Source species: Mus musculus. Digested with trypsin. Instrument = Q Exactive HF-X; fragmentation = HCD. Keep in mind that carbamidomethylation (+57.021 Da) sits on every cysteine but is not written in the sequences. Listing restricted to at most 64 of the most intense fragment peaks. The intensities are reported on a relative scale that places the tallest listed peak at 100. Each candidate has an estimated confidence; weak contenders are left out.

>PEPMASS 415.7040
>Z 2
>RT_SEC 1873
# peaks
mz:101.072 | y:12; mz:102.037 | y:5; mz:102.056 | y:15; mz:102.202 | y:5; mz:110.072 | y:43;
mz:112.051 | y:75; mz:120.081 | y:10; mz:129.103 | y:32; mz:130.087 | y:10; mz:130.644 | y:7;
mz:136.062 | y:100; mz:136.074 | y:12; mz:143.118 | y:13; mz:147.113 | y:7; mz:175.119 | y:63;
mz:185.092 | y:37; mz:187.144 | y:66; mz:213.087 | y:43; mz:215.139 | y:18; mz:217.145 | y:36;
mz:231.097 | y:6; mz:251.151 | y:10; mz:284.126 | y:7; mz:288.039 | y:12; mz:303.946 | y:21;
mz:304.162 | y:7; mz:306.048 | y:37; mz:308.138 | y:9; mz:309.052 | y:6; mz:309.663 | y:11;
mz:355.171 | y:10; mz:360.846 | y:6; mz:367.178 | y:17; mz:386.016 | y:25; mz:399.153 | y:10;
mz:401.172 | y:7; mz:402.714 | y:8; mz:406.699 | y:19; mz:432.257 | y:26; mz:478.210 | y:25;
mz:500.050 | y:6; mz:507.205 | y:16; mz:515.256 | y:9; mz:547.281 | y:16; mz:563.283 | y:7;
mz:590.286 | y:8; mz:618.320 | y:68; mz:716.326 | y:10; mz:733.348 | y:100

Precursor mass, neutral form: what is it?
A neutral mass of 829.393 Da follows from (m/z − 1.00728) × 2.

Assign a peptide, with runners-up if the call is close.
  PDADKER - near certain

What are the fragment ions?
102.06 [immonium E], 175.12 [y(1)], 185.09 [a(2)], 213.09 [b(2)], 284.13 [b(3)], 304.16 [y(2)], 309.66 [y(5)++], 367.18 [y(6)++], 399.15 [b(4)], 406.70 [prec-H2O++], 432.26 [y(3)], 547.28 [y(4)], 618.32 [y(5)], 716.33 [y(6)-NH3], 733.35 [y(6)]